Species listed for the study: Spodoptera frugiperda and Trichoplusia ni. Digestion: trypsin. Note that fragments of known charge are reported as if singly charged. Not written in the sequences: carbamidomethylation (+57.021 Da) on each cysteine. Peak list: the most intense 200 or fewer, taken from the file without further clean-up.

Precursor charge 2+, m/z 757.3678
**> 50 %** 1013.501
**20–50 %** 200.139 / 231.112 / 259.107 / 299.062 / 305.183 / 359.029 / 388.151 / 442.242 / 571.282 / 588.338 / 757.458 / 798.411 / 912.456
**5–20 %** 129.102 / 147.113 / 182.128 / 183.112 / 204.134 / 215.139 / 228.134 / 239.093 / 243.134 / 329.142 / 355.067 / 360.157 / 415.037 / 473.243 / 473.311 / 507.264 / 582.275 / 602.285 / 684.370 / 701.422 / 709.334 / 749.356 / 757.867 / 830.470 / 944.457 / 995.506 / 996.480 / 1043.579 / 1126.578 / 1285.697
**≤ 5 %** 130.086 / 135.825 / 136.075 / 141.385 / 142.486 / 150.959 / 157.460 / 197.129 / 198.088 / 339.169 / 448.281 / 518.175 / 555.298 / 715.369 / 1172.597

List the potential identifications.
[Gln->pyro-Glu]-QFEITNNLEHTGK - almost certain

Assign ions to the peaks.
y1 (147.113) | y2 (204.134) | y3 (305.183) | y4 (442.242) | y5 (571.282) | y6 (684.370) | y7 (798.411) | y8 (912.456) | y9 (1013.501) | y10 (1126.578) | b2 (259.107) | b3 (388.151) | b5 (602.285) | y1-H2O (129.102) | y1-NH3 (130.086) | y9-H2O (995.506) | y9-NH3 (996.480) | a2 (231.112) | a3 (360.157) | internal-IT-H2O (197.129) | internal-NL-CO (200.139) | internal-IT (215.139) | internal-NL (228.134) | internal-EI (243.134)

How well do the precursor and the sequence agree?
That is an error of +0.1 ppm, since the calculated m/z is 757.3677.

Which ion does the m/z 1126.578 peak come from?
m/z 1126.578 is assigned as y10, that is, the last 10 residues (ITNNLEHTGK), charge 1+.

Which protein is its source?
Nucleobindin-2 isoform X1 (LOC113493950, A0A7E5VHL9, Trichoplusia ni), residues 111 to 123.